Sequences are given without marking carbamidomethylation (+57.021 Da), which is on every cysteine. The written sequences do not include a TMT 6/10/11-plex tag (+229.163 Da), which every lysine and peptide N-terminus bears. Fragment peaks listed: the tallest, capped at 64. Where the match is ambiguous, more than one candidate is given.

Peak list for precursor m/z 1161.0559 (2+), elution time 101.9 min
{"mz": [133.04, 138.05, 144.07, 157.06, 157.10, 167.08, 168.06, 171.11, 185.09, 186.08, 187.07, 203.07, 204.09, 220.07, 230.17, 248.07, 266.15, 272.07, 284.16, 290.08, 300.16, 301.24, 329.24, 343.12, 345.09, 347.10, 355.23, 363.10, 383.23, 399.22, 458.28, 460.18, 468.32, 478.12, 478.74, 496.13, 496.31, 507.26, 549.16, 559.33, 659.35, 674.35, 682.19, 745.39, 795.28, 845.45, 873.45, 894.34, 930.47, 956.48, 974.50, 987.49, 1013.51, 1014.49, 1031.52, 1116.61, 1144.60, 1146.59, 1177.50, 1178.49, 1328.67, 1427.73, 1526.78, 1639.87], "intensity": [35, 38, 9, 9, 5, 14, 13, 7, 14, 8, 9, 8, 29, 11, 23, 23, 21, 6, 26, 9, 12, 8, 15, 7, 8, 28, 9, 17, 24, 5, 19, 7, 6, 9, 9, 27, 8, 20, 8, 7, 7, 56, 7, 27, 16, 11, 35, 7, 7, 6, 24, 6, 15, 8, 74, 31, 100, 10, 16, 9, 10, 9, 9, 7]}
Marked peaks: 496.13 is y4+, 682.19 is y6+ +GE, 795.28 is y7+ +L, 894.34 is y8+ +V, 1177.50 is y11+ +PSV, 329.24 is b1+ +V, 458.28 is b2+ +E, 559.33 is b3+ +T, 674.35 is b4+ +D, 745.39 is b5+ +A, 873.45 is b6+ +Q, 974.50 is b7+ +T, 1031.52 is b8+ +G, 1144.60 is b9+ +L, 478.12 is y4-H2O+, 956.48 is b7-H2O+, 1013.51 is b8-H2O+, 1014.49 is b8-NH3+, 301.24 is a1+, 845.45 is a6+, 1116.61 is a9+, 157.10 is internal-PS-CO, 167.08 is internal-PS-H2O, 171.11 is internal-GL, 185.09 is internal-PS, 187.07 is internal-DA, 203.07 is internal-SD, 220.07 is internal-CS-CO, 248.07 is internal-CS, 266.15 is internal-PSV-H2O, 272.07 is internal-EC-H2O, 284.16 is internal-PSV, 290.08 is internal-EC, 300.16 is internal-LGE, 345.09 is internal-CSD-H2O, 347.10 is internal-GEC, 363.10 is internal-CSD, 383.23 is internal-PSVV, 399.22 is internal-VLGE, 460.18 is internal-LGEC, 496.31 is internal-PSVVL, 133.04 is imm. C(cam), 230.17 is cleaved tag
First choice: VETDAQTGLPSVVLGECSDD
Match probability: 0.99
Could also be: n/a
Molecular formula: C93[13C]4H158N23[15N]O39S; Precursor error: +1.3 ppm; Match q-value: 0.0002; Cleavage: one end was not made by the enzyme

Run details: This one is from Equus caballus. Sample details: material: saliva; mixed conditions: acute abdominal disease and healthy horses with pooled internal standard. Protease: trypsin. Instrument of acquisition: Q Exactive Plus.